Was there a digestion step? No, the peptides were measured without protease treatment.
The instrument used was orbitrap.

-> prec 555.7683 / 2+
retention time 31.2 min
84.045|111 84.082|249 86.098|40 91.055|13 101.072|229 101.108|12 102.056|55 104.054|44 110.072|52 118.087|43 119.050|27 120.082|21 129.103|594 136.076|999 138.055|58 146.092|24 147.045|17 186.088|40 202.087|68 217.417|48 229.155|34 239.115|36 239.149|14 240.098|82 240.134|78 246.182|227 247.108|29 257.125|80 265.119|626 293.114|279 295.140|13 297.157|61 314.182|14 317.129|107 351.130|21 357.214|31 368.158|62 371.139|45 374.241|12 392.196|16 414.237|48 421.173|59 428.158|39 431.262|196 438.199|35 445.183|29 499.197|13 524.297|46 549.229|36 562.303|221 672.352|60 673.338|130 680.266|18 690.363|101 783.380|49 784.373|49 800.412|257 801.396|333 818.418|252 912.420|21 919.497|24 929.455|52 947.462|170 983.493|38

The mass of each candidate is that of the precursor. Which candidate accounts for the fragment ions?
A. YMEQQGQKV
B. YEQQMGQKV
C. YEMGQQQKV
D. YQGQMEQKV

Option: B; peptide: YEQQMGQKV. Matched b and y ion counts: 6 for A, 12 for B, 6 for C and 4 for D.

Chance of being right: 0.99
Fragment assignments: [(84.045, "Imm-E-H2O"), (84.082, "Imm-K-NH3"), (101.072, "Imm-Q"), (101.108, "Imm-K"), (102.056, "Imm-E"), (104.054, "Imm-M"), (118.087, "y1"), (136.076, "Imm-Y"), (186.088, "GQ internal"), (229.155, "y2-NH3"), (246.182, "y2"), (257.125, "QQ internal"), (265.119, "a2"), (293.114, "b2"), (314.182, "GQK internal"), (317.129, "QMG internal"), (357.214, "y3-NH3"), (374.241, "y3"), (414.237, "y4-NH3"), (421.173, "b3"), (431.262, "y4"), (549.229, "b4"), (562.303, "y5"), (673.338, "y6-NH3"), (680.266, "b5"), (690.363, "y6"), (801.396, "y7-NH3"), (818.418, "y7"), (929.455, "y8-H2O"), (947.462, "y8")]